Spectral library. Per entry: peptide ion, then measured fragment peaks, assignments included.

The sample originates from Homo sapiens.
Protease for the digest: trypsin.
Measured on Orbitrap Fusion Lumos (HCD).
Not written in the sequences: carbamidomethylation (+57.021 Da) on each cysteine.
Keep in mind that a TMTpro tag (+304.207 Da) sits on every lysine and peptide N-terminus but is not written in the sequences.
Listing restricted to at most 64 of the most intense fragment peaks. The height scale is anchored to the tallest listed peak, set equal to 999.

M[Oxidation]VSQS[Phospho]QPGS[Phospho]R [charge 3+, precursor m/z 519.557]
110.071 <275>
112.051 <118>
112.087 <110> = imm(R-NH3)
136.062 <352>
136.076 <155>
139.087 <137>
152.057 <368>
155.081 <103>
158.092 <98> = y1-NH3+
167.081 <117>
170.092 <121>
175.119 <525> = y1+
180.632 <114>
181.061 <92>
198.087 <245>
209.092 <103>
226.629 <117>
230.170 <427>
232.177 <127>
233.180 <131>
254.635 <92>
272.172 <132>
301.162 <158> = y3-H3PO4+
305.215 <999> = cleaved tag
309.690 <136>
323.225 <217>
333.682 <124>
388.252 <326>
388.288 <621>
398.215 <944> = y4-H3PO4+
406.262 <96>
433.273 <105>
451.320 <519>
452.250 <853> = b1+
461.305 <143>
463.284 <298>
467.802 <99>
487.320 <127> = b2-CH4SO+
499.564 <232>
508.342 <560>
509.247 <188>
532.341 <181>
551.319 <256> = b2+
566.339 <98>
569.304 <335>
574.353 <116> = b3-CH4SO+
578.965 <107>
595.294 <181>
606.035 <194>
608.041 <175>
610.322 <94>
612.373 <113>
638.351 <129> = b3+
666.357 <207>
667.327 <98>
706.327 <172>
723.354 <104>
828.979 <206>
832.996 <124>
833.998 <235>
837.983 <132>
1496.819 <127>
1499.815 <107>
1511.867 <120>
ID confidence: 98%

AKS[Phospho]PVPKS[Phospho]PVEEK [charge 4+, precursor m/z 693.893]
141.102 <235>
157.097 <142>
167.081 <168>
169.097 <350>
175.119 <140>
181.580 <436>
230.170 <571>
233.180 <218>
256.129 <172>
305.214 <588> = cleaved tag
323.225 <170>
371.156 <233>
373.217 <333>
376.252 <154> = b1+
388.288 <645>
428.764 <147>
439.291 <588> = b3-H3PO4++
440.177 <174>
451.320 <999> = y1+
456.255 <185>
505.243 <428>
512.319 <703>
530.363 <191>
537.352 <144> = b5-H3PO4++
546.299 <248>
550.388 <307>
555.304 <152>
558.362 <145>
580.362 <182> = y2+
581.819 <188>
590.823 <221>
595.288 <453>
617.369 <280>
620.400 <169>
625.815 <190>
626.360 <152>
630.806 <306>
639.812 <373>
640.357 <414>
644.277 <483>
645.153 <140>
649.656 <188>
661.338 <212>
675.348 <257>
679.431 <150>
679.794 <305>
688.800 <162>
689.346 <637>
709.405 <187> = y3+
717.434 <145>
719.449 <833>
724.336 <236>
738.334 <310>
745.428 <552>
752.956 <218>
759.465 <153>
761.460 <149>
767.976 <602>
806.489 <207>
807.491 <209>
888.510 <182>
905.525 <321> = y5+
974.548 <188> = y6-H3PO4+
1134.179 <144>
ID confidence: 99%